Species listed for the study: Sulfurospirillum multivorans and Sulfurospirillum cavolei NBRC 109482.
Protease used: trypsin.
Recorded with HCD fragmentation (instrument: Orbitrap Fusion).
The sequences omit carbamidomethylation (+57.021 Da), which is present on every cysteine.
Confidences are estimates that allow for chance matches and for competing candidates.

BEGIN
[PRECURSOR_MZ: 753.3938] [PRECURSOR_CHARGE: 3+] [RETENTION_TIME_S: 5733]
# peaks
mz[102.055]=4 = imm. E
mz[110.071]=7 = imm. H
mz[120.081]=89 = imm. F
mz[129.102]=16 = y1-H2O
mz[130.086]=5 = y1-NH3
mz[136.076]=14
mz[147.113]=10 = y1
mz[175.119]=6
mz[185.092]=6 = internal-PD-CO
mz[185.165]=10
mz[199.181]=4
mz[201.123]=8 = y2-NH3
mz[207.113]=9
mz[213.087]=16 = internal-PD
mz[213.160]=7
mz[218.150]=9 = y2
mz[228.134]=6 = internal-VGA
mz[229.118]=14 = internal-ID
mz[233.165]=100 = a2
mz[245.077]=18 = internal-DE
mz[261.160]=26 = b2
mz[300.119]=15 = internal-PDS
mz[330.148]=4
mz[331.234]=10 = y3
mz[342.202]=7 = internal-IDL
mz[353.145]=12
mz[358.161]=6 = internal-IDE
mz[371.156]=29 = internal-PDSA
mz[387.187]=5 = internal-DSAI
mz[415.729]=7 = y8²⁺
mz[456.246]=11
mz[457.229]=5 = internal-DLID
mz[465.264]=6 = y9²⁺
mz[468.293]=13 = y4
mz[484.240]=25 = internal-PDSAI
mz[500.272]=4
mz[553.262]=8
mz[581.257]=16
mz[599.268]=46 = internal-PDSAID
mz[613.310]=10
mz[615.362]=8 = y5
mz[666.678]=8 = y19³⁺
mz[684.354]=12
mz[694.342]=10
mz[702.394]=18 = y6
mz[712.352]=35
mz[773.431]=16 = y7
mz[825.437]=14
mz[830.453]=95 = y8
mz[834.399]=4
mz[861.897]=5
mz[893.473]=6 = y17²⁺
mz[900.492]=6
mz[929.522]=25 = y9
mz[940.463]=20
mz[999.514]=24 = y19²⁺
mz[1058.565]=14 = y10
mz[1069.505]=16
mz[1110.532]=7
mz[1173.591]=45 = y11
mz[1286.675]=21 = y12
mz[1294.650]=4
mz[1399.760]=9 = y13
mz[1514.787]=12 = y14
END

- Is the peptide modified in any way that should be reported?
  None to report.

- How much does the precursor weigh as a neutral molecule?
  2257.160 Da, calculated as (m/z − 1.00728) × 3.

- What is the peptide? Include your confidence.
  FLPDSAIDLIDEVGASFHLAK - 99%